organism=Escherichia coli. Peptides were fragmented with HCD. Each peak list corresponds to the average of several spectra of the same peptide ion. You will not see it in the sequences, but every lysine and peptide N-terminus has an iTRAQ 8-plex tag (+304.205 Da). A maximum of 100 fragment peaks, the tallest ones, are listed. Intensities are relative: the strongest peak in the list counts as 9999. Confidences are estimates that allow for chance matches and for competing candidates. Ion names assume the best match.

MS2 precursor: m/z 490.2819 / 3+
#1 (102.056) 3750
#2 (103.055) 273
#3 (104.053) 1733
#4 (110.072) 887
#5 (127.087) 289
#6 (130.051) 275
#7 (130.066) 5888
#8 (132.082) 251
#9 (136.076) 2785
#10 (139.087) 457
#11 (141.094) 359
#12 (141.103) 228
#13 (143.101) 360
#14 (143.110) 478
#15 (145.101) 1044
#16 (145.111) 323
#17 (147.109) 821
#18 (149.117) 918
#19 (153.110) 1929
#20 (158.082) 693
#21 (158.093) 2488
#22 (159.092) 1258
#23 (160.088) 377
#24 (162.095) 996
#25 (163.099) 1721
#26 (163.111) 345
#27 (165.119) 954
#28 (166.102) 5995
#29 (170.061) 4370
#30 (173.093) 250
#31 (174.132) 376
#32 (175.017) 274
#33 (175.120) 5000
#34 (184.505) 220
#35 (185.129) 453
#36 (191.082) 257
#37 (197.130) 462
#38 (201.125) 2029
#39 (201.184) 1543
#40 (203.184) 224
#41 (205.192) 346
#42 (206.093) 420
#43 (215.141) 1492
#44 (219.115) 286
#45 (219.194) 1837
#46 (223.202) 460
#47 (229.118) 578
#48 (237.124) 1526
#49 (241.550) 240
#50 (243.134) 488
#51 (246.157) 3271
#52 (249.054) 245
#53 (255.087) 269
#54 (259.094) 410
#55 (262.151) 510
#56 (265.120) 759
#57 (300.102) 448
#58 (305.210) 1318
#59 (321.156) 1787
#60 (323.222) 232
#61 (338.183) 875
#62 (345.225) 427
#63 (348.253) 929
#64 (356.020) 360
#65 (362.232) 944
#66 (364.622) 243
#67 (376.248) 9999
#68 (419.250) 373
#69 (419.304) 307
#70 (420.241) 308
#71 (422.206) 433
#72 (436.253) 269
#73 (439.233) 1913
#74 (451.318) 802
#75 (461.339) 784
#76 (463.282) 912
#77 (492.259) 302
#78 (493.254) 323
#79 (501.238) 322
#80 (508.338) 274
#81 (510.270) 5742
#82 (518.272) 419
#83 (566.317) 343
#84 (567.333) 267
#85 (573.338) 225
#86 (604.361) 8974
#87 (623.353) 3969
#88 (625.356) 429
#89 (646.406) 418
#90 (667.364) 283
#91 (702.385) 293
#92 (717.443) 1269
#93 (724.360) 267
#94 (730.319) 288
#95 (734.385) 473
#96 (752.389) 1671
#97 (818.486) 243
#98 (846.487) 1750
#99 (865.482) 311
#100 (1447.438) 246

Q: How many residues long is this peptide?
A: The peptide is 10 residues long.

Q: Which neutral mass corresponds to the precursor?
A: With 1.00728 as the proton mass, (m/z − 1.00728) × 3 = 1467.824 Da.

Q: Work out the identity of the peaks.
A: y1 +R at 175.120; y2 +Y at 338.183; y3 +T at 439.233; y4 +A at 510.270; y5 +I at 623.353; y6 +E at 752.389; y7 +L at 865.482; b1 +A at 376.248; b3 +LD at 604.361; b4 +L at 717.443; b5 +E at 846.487; y1-NH3 at 158.093; y2-NH3 at 321.156; y3-NH3 at 422.206; y4-H2O at 492.259; y6-H2O at 734.385; a1 at 348.253; a2 at 461.339; a5 at 818.486; internal-AT-CO at 145.101; internal-AT at 173.093; internal-IA at 185.129; internal-LD-CO at 201.125; internal-LE-CO at 215.141; internal-LD at 229.118; internal-TY-CO at 237.124; internal-LE at 243.134; internal-TY at 265.120; imm(E) at 102.056; imm(Y) at 136.076; tag ion at 305.210

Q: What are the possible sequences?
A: {"ALDLEIATYR": "99%"}

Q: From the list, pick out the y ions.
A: y1, y2, y3, y4, y5, y6 and y7.

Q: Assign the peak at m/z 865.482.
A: What appears at m/z 865.482 is y7, namely the last 7 residues (LEIATYR), charge 1+.